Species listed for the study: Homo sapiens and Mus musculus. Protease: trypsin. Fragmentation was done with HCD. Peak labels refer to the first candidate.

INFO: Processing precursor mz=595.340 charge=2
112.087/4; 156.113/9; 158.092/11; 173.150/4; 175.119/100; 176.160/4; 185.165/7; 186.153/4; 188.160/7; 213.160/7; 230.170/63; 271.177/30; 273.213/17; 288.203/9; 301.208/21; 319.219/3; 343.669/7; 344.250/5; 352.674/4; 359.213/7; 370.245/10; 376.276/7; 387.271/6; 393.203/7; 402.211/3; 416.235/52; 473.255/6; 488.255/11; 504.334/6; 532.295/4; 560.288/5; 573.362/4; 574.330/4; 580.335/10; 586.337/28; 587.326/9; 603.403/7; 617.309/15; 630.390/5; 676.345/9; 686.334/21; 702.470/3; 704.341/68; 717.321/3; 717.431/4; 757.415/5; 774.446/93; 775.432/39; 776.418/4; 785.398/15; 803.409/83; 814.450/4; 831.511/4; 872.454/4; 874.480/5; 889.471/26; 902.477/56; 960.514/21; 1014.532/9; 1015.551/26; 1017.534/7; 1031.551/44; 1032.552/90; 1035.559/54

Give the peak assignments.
{"y1+ +R": 175.119, "y2+ +L": 288.203, "y3+ +V": 387.271, "y6+ +GSV": 630.390, "y7+ +S": 717.431, "y7++": 359.213, "y8+ +G": 774.446, "y9+ +D": 889.471, "b1+ +[+229.1629]-A": 301.208, "b2+ +D": 416.235, "b3+ +G": 473.255, "b4+ +S": 560.288, "b5+ +G": 617.309, "b6+ +S": 704.341, "b7+ +V": 803.409, "b8+ +V": 902.477, "b9+ +L": 1015.551, "y1-NH3+": 158.092, "y2-NH3+": 271.177, "y3-NH3+": 370.245, "y8-NH3+": 757.415, "y9-NH3+": 872.454, "b6-H2O+": 686.334, "b7-H2O+": 785.398, "a1+": 273.213, "a4+": 532.295, "a6+": 676.345, "a8+": 874.480, "precursor-H2O++": 586.337, "int. VL-CO": 185.165, "int. VL": 213.160, "R-NH3 immonium": 112.087, "tag ion": 230.170}

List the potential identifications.
[+229.1629]-ADGSGSVVLR 0.99

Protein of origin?
Prolow-density lipoprotein receptor-related protein 1 (LRP1, Q07954, Homo sapiens), residues 1815 to 1824; it is shared, with other genes numbering 1.

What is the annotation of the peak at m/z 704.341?
Identity of m/z 704.341: b6+ - the first 6 residues (ADGSGS), charge 1+.

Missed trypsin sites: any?
Missed sites: 0.

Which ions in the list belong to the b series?
b1, b2, b3, b4, b5, b6, b7, b8 and b9.